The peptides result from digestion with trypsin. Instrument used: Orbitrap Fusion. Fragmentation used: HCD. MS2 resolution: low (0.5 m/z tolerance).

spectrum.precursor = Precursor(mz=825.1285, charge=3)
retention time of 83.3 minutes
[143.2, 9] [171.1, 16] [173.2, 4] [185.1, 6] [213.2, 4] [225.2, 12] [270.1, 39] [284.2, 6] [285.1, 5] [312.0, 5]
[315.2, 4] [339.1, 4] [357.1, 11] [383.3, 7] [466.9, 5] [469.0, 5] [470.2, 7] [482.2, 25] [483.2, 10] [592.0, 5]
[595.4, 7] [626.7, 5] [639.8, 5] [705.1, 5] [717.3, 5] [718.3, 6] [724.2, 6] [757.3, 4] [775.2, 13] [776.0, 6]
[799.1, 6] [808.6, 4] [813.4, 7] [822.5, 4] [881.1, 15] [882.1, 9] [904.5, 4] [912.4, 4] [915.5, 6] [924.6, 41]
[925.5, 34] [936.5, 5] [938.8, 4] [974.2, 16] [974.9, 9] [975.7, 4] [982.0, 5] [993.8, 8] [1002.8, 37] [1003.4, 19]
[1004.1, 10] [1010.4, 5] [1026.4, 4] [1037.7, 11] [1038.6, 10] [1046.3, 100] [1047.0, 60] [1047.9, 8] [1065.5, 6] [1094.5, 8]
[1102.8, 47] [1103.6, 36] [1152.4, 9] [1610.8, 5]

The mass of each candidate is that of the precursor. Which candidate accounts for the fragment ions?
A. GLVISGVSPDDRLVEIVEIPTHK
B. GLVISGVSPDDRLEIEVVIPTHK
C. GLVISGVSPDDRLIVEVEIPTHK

A, GLVISGVSPDDRLVEIVEIPTHK.

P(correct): 0.99
Annotation: 171.1 [b2] | 270.1 [b3] | 284.2 [y2] | 357.1 [b8^2] | 383.3 [b4] | 469.0 [y8^2] | 470.2 [b5] | 482.2 [y4] | 483.2 [y4 isotope] | 595.4 [y5] | 705.1 [b14^2] | 717.3 [y12^2] | 724.2 [y6] | 775.2 [y13^2] | 881.1 [y15^2] | 915.5 [y16-18^2] | 924.6 [y16^2] | 936.5 [y8] | 974.2 [y17^2] | 993.8 [y18-18^2] | 1002.8 [y18^2] | 1046.3 [y19^2] | 1065.5 [y9] | 1102.8 [y20^2] | 1152.4 [y21^2]